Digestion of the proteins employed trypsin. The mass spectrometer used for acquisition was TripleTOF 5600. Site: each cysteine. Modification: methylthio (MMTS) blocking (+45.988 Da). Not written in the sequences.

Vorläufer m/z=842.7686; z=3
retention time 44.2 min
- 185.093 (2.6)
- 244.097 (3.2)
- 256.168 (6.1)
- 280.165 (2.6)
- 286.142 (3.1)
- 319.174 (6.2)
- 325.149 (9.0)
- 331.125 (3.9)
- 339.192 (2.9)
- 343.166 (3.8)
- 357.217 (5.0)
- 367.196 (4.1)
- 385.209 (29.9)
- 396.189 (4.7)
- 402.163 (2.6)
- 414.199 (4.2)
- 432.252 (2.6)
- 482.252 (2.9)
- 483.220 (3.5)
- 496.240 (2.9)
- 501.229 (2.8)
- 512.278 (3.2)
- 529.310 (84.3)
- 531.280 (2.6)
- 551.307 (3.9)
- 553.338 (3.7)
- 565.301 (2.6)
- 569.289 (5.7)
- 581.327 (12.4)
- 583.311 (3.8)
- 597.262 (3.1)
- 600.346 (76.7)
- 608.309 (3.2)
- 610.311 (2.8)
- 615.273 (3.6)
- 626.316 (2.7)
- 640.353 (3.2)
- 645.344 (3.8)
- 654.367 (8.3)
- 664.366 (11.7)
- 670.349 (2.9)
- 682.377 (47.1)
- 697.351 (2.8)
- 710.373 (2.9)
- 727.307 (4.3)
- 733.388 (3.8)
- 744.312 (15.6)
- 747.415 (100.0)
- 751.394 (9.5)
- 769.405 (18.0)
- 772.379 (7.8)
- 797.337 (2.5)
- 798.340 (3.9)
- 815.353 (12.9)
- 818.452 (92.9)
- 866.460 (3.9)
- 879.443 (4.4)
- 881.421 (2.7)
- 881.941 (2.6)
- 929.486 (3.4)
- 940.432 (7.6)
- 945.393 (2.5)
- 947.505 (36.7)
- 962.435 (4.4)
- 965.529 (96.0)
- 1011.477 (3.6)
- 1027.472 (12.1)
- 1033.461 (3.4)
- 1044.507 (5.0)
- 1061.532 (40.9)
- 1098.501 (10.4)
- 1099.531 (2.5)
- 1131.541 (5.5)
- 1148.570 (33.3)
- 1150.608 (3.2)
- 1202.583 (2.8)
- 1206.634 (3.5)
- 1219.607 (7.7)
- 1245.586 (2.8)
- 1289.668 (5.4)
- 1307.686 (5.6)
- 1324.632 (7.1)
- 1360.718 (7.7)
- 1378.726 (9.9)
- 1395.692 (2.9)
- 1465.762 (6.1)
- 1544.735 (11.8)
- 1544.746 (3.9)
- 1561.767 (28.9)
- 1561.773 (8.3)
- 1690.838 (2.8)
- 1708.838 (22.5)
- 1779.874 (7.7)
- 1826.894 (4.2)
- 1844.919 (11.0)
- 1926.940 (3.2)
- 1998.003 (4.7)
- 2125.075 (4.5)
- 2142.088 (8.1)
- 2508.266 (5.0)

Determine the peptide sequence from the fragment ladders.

The precursor has m/z 842.7686 and charge 3+, which gives a neutral mass of 2525.284 Da.

The y ladder begins at 19.018 (water plus a proton) and is read from the C-terminus:
y? 319.174: +300.156 = residues not identified by this step
y? 432.252: +113.078 = L/I
y? 529.310: +97.058 = P
y? 600.346: +71.036 = A
y? 747.415: +147.069 = F
y? 818.452: +71.037 = A
y? 947.505: +129.053 = E
y? 1061.532: +114.027 = N
y? 1148.570: +87.038 = S
y? 1219.607: +71.037 = A
y? 1561.767: +342.160 = residues not identified by this step
y? 1844.919: +283.152 = maybe P + W; order not shown
y? 2142.088: +297.169 = residues not identified by this step
Intact peptide (MH+) less the final y ion: 384.20 = residues not identified by this step

From a start of one proton (1.007), the b ions read from the N-terminal end:
b? 256.168: +255.161 = maybe R + V; order not shown
b? 385.209: +129.041 = E
b? 482.252: +97.043 = P
b? 569.289: +87.037 = S
b? 682.377: +113.088 = L/I
b? 769.405: +87.028 = S
b? 866.460: +97.055 = P
b? 965.529: +99.069 = V
b? 1206.634: +241.105 = residues not identified by this step
b? 1307.686: +101.052 = T
b? 1378.726: +71.040 = A
b? 1465.762: +87.036 = S
b? 1708.838: +243.076 = maybe D + Q, or E + N; order not shown
b? 1779.874: +71.036 = A
b? 1926.940: +147.066 = F

The steps fix [255.161]EPSLSPV[241.105]TASNEAFAPL[300.156], where a mass stands for residues that they leave open. L = Leu or Ile.

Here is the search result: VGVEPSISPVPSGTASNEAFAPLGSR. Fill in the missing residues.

VGV weighs 255.158, for the gap of 255.161.
PSG weighs 241.106, for the gap of 241.105.
GSR weighs 300.155, for the gap of 300.156.
Total: 2525.276 Da calculated, 2525.284 Da from the precursor.

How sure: 99%
Peaks accounted for:
- 747.415: y7
- 965.529: b10
- 818.452: y8
- 529.310: y5
- 600.346: y6
- 682.377: b7
- 1061.532: y10
- 947.505: y9
- 1148.570: y11
- 385.209: b4
- 1561.767: y16
- 1708.838: b18
- 769.405: b8
- 581.327: internal PSISPV
- 1544.735: y16-NH3
- 664.366: b7-H2O
- 1844.919: y19
- 1378.726: b15
- 751.394: b8-H2O
- 1561.773: b17-H2O
- 2142.088: y22
- 772.379: y16-H2O^2
- 1360.718: b15-H2O
- 1219.607: y12
- 1779.874: b19
- 319.174: y3
- 1465.762: b16
- 256.168: b3
- 569.289: b6
- 1307.686: b14
- 1131.541: y11-NH3
- 1289.668: b14-H2O
- 1044.507: y10-NH3
- 357.217: a4
- 1998.003: b21
- 2125.075: y22-NH3
- 879.443: y18^2
- 414.199: internal PSGTA
- 1826.894: y19-H2O
- 367.196: b4-H2O
- 331.125: internal SNE
- 866.460: b9
- 583.311: y6-NH3
- 343.166: internal PSGT
- 1206.634: b13
- 929.486: y9-H2O
- 512.278: y5-NH3
- 1926.940: b20
- 244.097: internal NE
- 286.142: internal GVE
- 482.252: b5
- 501.229: internal PSGTAS
- 1690.838: b18-H2O
- 1202.583: y12-NH3
- 610.311: y12^2
- 432.252: y4
- 402.163: internal ASNE
- 531.280: y10^2
- 185.093: internal PS